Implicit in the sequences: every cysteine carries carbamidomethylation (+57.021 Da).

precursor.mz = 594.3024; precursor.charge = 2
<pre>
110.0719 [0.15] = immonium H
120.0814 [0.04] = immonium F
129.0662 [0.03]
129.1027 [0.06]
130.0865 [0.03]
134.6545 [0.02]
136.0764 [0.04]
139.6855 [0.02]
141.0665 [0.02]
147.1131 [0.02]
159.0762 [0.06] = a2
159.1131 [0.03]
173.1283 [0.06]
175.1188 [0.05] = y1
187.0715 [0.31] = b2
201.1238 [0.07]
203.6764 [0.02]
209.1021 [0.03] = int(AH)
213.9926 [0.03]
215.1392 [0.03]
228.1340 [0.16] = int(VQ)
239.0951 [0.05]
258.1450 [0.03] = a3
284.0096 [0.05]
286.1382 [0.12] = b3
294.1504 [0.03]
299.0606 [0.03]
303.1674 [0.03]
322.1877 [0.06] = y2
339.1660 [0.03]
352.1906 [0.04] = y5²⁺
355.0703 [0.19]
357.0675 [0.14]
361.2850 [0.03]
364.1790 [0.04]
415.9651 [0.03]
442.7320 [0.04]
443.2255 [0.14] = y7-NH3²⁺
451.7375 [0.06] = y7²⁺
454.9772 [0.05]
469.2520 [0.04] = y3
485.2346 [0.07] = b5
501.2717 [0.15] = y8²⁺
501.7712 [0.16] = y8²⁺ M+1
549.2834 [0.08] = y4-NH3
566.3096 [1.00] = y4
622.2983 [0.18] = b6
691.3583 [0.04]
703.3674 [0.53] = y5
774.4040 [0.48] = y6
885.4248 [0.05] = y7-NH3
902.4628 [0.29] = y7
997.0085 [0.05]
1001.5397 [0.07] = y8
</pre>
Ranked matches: {"GEVQAHPFFR": "99%"}
Modifications: none
Monoisotopic mass: 1186.5883 Da
Explained intensity: 77%
Protein match: Ribosomal protein S6 kinase beta-1 (RPS6KB1, P23443)
Location: 344-353
Precursor neutral mass: 1186.590 Da
Stretches of unproven order: G1-E2

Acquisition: The sample is from Homo sapiens. MS/MS fragmentation: HCD.